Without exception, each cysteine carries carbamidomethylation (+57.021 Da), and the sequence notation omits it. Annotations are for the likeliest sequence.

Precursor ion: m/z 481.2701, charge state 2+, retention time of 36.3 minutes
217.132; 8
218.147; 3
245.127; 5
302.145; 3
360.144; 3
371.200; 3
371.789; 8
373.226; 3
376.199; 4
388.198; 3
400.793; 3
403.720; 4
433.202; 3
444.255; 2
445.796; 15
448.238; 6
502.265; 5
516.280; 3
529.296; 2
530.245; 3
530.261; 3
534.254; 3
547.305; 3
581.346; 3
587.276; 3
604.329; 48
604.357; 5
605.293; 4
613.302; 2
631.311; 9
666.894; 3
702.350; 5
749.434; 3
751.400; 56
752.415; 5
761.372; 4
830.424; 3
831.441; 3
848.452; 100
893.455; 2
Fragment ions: [(218.15, "y2 +AK"), (448.24, "y4 +ET"), (547.31, "y5 +V"), (604.33, "y6 +G"), (751.40, "y7 +F"), (376.20, "y7++"), (848.45, "y8 +P"), (529.30, "y5-H2O"), (831.44, "y8-NH3"), (217.13, "PF-CO internal"), (245.13, "PF internal"), (530.26, "PFGVE internal")]
Putative IDs:
1) IPFGVETAK [0.99]
Mods: none | Elemental formula: C45H72N10O13 | Precursor error: -2.5 ppm | Explained intensity: 68% | Cleavages seen: 6 of 8 | Specificity: one end was not made by the enzyme | Residues whose order the peaks leave open: E6-T7, A8-K9

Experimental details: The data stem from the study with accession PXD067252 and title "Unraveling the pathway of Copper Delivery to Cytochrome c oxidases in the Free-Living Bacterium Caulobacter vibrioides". Source species: Caulobacter vibrioides NA1000. The sample: strain: NA1000; material: whole cells. Protein cleavage by trypsin. Data were collected on timsTOF Pro.